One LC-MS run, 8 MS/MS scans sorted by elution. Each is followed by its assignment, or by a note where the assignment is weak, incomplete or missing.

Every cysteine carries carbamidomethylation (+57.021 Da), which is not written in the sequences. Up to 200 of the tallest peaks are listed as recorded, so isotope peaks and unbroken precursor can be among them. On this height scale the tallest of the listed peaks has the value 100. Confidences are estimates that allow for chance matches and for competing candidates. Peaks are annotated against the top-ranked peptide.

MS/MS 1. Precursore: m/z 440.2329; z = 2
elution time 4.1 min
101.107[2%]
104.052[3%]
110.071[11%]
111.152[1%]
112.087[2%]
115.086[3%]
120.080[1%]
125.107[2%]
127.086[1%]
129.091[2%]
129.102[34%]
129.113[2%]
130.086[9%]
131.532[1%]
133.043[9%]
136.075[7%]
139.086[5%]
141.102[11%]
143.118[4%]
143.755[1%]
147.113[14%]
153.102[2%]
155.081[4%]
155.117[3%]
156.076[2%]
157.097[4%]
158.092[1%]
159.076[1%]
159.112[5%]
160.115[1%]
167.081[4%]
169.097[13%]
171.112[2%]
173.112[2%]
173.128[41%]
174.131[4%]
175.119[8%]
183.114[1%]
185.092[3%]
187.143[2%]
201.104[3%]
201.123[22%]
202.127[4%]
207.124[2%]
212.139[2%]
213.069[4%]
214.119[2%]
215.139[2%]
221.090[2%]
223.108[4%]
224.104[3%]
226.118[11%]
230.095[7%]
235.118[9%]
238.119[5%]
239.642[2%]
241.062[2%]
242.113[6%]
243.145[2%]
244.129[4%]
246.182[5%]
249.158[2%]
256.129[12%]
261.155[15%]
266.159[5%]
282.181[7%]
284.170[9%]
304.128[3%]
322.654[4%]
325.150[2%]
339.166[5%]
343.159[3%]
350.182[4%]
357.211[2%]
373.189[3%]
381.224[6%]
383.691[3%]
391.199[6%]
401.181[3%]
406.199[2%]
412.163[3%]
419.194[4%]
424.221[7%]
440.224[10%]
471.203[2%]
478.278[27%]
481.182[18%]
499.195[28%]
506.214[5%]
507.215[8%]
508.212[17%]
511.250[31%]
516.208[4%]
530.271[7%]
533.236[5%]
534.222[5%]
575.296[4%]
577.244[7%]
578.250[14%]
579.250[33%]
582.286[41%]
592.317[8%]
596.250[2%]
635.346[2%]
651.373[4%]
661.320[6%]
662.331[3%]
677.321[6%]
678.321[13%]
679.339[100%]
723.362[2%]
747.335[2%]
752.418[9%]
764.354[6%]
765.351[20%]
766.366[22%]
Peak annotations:
ion	m/z
y1 +K	147.113
y2 +N	261.155
y3 +Y	424.221
y4 +S	511.250
y4^2	256.129
y5 +A	582.286
y6 +P	679.339
y7 +S	766.366
y7^2	383.691
b2 +IS	201.123
y1-18	129.102
y1-17	130.086
y2-18	243.145
y2-17	244.129
b2-18	183.114
a2	173.128
internal SPAS	343.159
internal PASY	419.194
internal PASYN	533.236
imm K	101.107
imm Y	136.075
a2 iso1	174.131
b2 iso1	202.127
Suggested sequence: ISPASYNK, 0.99
Calculated mass: 878.4498 Da
Cleavages seen: 7 of 7

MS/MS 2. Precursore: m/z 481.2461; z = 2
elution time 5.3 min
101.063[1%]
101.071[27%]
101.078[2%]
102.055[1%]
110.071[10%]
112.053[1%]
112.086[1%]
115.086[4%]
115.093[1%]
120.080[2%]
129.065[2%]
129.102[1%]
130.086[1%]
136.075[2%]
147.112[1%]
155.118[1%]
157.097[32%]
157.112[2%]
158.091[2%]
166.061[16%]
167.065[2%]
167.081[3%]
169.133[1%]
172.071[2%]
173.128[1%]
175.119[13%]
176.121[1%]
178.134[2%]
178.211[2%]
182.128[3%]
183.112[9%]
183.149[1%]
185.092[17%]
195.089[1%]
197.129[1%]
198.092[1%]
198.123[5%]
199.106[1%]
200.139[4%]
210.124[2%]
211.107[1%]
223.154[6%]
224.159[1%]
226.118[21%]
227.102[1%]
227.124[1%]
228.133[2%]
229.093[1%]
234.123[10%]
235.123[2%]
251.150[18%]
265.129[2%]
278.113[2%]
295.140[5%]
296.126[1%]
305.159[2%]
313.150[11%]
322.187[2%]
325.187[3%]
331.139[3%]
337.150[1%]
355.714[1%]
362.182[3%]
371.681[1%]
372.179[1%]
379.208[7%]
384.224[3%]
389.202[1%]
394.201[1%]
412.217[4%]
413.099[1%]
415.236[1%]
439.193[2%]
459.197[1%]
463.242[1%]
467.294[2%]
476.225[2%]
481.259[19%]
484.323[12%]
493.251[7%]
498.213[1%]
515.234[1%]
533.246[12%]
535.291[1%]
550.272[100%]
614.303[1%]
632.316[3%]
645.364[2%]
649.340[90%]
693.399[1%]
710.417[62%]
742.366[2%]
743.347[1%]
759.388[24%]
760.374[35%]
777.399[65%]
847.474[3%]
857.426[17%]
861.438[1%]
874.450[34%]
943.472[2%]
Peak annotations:
ion	m/z
y1 +R	175.119
y2 +F	322.187
y3 +G	379.208
y4 +N	493.251
y5 +G	550.272
y6 +V	649.340
y7 +Q	777.399
y7^2	389.202
y8 +P	874.450
b2 +SP	185.092
b3 +Q	313.150
b4 +V	412.217
y1-17	158.091
y2-17	305.159
y3-17	362.182
y4-17	476.225
y5-17	533.246
y6-17	632.316
y7-17	760.374
y8-17	857.426
b2-18	167.081
b3-18	295.140
b3-17	296.126
a2	157.097
a4	384.224
internal GN	172.071
internal PQ-28	198.123
internal QV-28	200.139
internal PQ	226.118
internal QV	228.133
internal GNG	229.093
internal PQV	325.187
imm Q	101.071
imm R-17	112.086
imm F	120.080
y1 iso1	176.121
internal PQ iso1	227.124
Suggested sequence: SPQVGNGFR, 0.99
Calculated mass: 960.4777 Da
Cleavages seen: 8 of 8

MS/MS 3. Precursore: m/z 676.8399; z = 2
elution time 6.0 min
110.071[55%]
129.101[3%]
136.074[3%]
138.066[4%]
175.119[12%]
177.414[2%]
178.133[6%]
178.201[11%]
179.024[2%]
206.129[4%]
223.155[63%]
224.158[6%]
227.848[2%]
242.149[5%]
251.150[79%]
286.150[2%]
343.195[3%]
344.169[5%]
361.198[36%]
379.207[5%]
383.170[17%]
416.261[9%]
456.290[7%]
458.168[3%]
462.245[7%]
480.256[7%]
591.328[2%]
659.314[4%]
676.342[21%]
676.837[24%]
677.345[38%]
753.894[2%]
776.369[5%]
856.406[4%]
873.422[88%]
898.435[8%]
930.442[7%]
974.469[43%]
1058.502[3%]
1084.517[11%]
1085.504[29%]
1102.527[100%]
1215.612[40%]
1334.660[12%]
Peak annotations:
ion	m/z
y1 +R	175.119
y3 +LQ	416.261
y6 +CAE	776.369
y7 +P	873.422
y8 +T	974.469
y9 +Q	1102.527
y10 +L	1215.612
b2 +HL	251.150
b3 +Q	379.207
b4 +T	480.256
y2-17	286.150
y9-18	1084.517
y9-17	1085.504
b3-18	361.198
b4-18	462.245
a2	223.155
precursor^2	676.837
internal LQ	242.149
internal LQT	343.195
internal PCAE	458.168
imm H	110.071
a2 iso1	224.158
precursor^2 iso1	677.345
Suggested sequence: HLQTPCAELQR, 0.99
Calculated mass: 1351.6667 Da
Cleavages seen: 7 of 10

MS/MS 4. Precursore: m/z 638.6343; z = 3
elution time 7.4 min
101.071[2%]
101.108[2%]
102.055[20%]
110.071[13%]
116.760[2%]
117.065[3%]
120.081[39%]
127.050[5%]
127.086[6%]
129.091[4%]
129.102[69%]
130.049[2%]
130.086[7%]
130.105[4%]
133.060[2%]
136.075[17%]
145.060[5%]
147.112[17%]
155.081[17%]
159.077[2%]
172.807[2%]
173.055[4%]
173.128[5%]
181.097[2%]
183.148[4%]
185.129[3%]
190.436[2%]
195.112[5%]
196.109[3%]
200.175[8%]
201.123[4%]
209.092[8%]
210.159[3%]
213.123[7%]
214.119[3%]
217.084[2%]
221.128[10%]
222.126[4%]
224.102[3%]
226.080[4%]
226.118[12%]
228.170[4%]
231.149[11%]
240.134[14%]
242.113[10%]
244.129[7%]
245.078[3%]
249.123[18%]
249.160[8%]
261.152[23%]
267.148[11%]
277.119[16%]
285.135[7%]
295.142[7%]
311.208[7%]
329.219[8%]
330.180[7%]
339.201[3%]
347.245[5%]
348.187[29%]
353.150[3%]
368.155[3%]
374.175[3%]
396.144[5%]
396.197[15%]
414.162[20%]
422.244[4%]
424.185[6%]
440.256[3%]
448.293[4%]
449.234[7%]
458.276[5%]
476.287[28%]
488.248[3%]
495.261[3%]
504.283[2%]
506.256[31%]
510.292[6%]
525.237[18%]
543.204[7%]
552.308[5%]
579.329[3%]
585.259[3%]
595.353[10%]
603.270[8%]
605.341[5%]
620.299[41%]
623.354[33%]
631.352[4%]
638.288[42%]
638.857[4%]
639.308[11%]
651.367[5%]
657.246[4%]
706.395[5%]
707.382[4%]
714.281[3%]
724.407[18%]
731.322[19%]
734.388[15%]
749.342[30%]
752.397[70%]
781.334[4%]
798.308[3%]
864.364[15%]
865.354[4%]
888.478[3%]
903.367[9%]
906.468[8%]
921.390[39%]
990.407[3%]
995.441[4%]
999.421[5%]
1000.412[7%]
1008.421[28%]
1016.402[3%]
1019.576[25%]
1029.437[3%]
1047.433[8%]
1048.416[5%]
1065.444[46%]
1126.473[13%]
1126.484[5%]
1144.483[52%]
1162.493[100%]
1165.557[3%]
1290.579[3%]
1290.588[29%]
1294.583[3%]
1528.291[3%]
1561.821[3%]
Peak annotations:
ion	m/z
y1 +K	147.112
y2 +N	261.152
y3 +S	348.187
y4 +T	449.234
y5 +G	506.256
y6 +N	620.299
y7 +E	749.342
y8 +D	864.364
y9 +G	921.390
y10 +S	1008.421
y11 +G	1065.444
y12 +P	1162.493
b2 +KV	228.170
b3 +T	329.219
b4 +F	476.287
b5 +F	623.354
b6 +E	752.397
b8 +PG	906.468
b11 +SGD	1165.557
b12 +E	1294.583
y1-18	129.102
y1-17	130.086
y2-17	244.129
y3-18	330.180
y5-18	488.248
y6-17	603.270
y10-18	990.407
y11-18	1047.433
y11-17	1048.416
y12-18	1144.483
b2-18	210.159
b3-18	311.208
b4-18	458.276
b5-18	605.341
b6-18	734.388
a1	101.108
a2	200.175
a4	448.293
a6	724.407
internal GS-28	117.065
internal GS-18	127.050
internal PG-28	127.086
internal GS	145.060
internal PG	155.081
internal GT	159.077
internal GD	173.055
internal VT-28	173.128
internal VT	201.123
internal DE-28	217.084
internal TF-28	221.128
internal PGS-18	224.102
internal PGS	242.113
internal DE	245.078
internal TF	249.123
internal FF-28	267.148
internal FE	277.119
internal FF	295.142
internal PGSGD	414.162
internal FFE	424.185
internal VTFF	495.261
internal TFFE	525.237
internal PGSGDE	543.204
imm E	102.055
imm F	120.081
y1-18 iso1	130.105
Suggested sequence: KVTFFEPGSGDENGTSNK, 0.99
Calculated mass: 1912.8803 Da
Cleavages seen: 16 of 17

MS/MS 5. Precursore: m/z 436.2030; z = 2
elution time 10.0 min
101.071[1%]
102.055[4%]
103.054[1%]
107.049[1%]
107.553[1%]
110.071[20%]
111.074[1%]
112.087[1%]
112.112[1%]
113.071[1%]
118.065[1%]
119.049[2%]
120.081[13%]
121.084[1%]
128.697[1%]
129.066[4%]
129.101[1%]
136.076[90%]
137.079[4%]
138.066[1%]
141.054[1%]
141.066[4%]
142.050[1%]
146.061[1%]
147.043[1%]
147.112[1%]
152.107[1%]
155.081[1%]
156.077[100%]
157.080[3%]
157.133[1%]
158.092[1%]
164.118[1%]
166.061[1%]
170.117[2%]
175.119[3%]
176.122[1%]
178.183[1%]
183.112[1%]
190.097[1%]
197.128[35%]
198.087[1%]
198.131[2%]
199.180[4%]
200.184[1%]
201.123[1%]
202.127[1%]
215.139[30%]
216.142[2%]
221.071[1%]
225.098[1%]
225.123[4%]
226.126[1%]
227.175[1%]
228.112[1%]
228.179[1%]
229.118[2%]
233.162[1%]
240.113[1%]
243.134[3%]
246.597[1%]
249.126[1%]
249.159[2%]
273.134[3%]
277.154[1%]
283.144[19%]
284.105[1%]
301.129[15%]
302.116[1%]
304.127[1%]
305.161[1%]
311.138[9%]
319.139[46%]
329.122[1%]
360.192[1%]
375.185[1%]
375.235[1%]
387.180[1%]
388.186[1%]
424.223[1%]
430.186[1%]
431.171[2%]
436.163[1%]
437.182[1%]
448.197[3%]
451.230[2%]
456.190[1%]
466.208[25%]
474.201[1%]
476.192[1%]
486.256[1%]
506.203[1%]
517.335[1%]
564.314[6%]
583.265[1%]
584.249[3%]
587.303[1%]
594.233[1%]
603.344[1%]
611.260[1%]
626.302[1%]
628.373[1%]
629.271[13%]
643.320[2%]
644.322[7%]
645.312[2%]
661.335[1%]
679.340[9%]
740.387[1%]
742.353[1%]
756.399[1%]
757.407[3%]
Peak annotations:
ion	m/z
y1 +R	175.119
y5	629.271
y6 +L	742.353
b2 +EL	243.134
b4 +SG	387.180
y1-17	158.092
y5-18	611.260
b2-18	225.123
a1	102.055
a2	215.139
imm R-17	112.087
imm Y	136.076
imm Y iso1	137.079
y1 iso1	176.122
a2 iso1	216.142
b2-18 iso1	226.126
Suggested sequence: ELSGM[+15.9949]YR, 0.75

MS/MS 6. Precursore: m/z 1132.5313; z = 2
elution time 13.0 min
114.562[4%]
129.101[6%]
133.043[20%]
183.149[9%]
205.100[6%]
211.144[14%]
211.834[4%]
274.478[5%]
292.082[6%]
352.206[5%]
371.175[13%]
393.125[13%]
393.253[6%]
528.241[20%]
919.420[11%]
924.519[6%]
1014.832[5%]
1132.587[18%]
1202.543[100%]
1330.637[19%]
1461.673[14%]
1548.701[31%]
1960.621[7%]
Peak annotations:
ion	m/z
y7	919.420
y10 +PGE	1202.543
y11 +K	1330.637
y12 +M	1461.673
y13 +S	1548.701
b3 +TMC	393.125
a2	205.100
internal PL-28	183.149
internal PL	211.144
internal CPL	371.175
imm C(cam)	133.043
Suggested sequence: TMCPLLSMKPGEYSYFSPR, 0.90
Calculated mass: 2263.0476 Da
Cleavages seen: 6 of 18

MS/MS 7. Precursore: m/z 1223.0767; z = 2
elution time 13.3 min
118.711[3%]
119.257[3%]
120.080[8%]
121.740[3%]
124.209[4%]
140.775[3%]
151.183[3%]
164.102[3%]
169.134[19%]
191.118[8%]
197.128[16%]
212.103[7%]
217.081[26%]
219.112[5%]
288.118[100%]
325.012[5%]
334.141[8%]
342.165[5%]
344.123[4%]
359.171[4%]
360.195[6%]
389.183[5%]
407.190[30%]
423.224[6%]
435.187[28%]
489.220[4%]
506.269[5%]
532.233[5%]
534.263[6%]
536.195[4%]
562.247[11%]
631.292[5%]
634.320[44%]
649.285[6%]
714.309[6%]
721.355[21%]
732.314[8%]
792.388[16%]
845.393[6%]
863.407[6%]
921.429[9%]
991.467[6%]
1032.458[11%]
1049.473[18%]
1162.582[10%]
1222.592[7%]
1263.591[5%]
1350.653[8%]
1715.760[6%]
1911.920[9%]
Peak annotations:
ion	m/z
y3 +FEK	423.224
y5 +PN	634.320
y6 +S	721.355
y7 +A	792.388
y8 +E	921.429
y10 +IQ	1162.582
y12 +ST	1350.653
y15 +YSD	1715.760
b2 +TD	217.081
b3 +A	288.118
b4 +F	435.187
b5 +V	534.263
y9-17	1032.458
a4	407.190
internal VP-28	169.134
internal AF-28	191.118
internal VP	197.128
internal PN	212.103
internal AF	219.112
internal DAF	334.141
internal PNF	359.171
internal PVYSD	562.247
internal PVYSDS	649.285
imm F	120.080
Suggested sequence: TDAFVPVYSDSTIQEASPNFEK, 0.99
Calculated mass: 2444.1384 Da
Cleavages seen: 12 of 21

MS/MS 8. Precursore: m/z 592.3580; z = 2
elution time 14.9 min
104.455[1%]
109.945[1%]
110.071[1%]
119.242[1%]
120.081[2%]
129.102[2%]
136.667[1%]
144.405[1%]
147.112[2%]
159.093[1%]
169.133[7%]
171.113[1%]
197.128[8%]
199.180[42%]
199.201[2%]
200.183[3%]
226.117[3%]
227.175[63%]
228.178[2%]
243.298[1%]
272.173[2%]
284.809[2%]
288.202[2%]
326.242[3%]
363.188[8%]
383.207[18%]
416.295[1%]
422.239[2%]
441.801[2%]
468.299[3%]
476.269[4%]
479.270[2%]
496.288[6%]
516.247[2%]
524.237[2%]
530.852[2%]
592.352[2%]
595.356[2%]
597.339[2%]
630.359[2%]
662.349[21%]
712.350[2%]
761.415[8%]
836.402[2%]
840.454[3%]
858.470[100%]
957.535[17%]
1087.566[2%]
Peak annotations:
ion	m/z
y1 +K	147.112
y3 +TD	363.188
y4 +I	476.269
y5 +W	662.349
y6 +V	761.415
y7 +P	858.470
y8 +V	957.535
y8^2	479.270
b2 +LL	227.175
b3 +V	326.242
y1-18	129.102
y7-18	840.454
a2	199.180
precursor^2	592.352
internal VP-28	169.133
internal VP	197.128
internal PVW	383.207
internal PVWI	496.288
internal PVWIT	597.339
imm W	159.093
a2 iso1	200.183
b2 iso1	228.178
Suggested sequence: LLVPVWITDK, 0.99
Calculated mass: 1182.7012 Da
Cleavages seen: 7 of 9

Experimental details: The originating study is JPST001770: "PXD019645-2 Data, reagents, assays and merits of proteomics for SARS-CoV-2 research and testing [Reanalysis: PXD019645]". The protein sample was treated with trypsin for digestion. Measured on Orbitrap Fusion Lumos.